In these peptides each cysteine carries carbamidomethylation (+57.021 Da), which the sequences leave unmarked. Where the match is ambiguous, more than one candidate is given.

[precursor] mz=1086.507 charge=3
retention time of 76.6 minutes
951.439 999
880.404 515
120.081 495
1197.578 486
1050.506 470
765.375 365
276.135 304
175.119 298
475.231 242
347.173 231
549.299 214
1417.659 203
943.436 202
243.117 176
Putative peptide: AGFAQPSGLSVASEDPWSCLFVADSESSTVR
Estimated confidence: probable
Chemical formula: C141H213N37O50S
Theoretical neutral mass: 3256.4983 Da
Intensity explained: 93%
Cleavages seen: 11 of 30
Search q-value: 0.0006
Observed mass: 3256.499 Da
Residues the ladder does not order: A1-F3, P6-D15, P16-L20, S25-E26, S27-V30
Fragment assignments:
175.119	y(1)
549.299	y(5)
765.375	y(7)
880.404	y(8)
951.439	y(9)
1050.506	y(10)
1197.578	y(11)
276.135	b(3)
347.173	b(4)
475.231	b(5)
1417.659	b(15)
120.081	imm F

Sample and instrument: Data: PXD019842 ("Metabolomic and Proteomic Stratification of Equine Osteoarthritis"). Source species: Equus caballus. Sample details: material: synovial fluid; extract: ProteoMiner depleted. Proteolysis was carried out with trypsin. Source instrument: Q Exactive.